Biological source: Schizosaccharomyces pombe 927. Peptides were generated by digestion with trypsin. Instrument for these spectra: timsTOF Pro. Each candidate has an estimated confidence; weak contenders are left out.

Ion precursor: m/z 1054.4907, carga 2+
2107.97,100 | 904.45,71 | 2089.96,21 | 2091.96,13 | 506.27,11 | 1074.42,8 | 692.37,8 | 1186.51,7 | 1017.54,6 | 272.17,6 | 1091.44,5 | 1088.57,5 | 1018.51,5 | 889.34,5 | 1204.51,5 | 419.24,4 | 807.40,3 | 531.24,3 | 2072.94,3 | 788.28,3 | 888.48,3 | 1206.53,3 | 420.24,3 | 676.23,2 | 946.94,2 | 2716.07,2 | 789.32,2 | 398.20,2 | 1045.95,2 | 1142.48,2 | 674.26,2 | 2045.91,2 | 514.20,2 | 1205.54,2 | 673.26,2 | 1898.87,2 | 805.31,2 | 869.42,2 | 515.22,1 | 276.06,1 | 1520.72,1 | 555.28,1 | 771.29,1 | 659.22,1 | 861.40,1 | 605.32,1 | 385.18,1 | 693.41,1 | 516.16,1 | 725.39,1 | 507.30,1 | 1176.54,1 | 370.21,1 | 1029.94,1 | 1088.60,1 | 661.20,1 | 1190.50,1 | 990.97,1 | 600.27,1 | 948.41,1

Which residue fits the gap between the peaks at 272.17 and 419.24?
It works out to 147.07, which fits phenylalanine (F) (residue mass 147.07).

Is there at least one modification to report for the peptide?
Yes. Mods: carbamidomethylation on C6.

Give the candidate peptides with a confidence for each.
{"QSSIDC[Carbamidomethyl]NTNAIPDSVSFPR": "99%"}

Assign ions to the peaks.
272.17: y2; 419.24: y3; 506.27: y4; 692.37: y6; 807.40: y7; 904.45: y8; 1017.54: y9; 1088.57: y10; 946.94: y17++; 531.24: b5; 805.31: b7; 1091.44: b10; 1204.51: b11; 398.20: b4-H2O; 673.26: b6-H2O; 788.28: b7-NH3; 889.34: b8-NH3; 1074.42: b10-NH3; 1186.51: b11-H2O; 2107.97: precursor

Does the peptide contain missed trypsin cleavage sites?
Missed sites: 0.

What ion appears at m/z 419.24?
mz=419.24; ion=y3; description=the last 3 residues (FPR), charge 1+

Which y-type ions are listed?
y2, y3, y4, y6, y7, y8, y9, y10 and y17.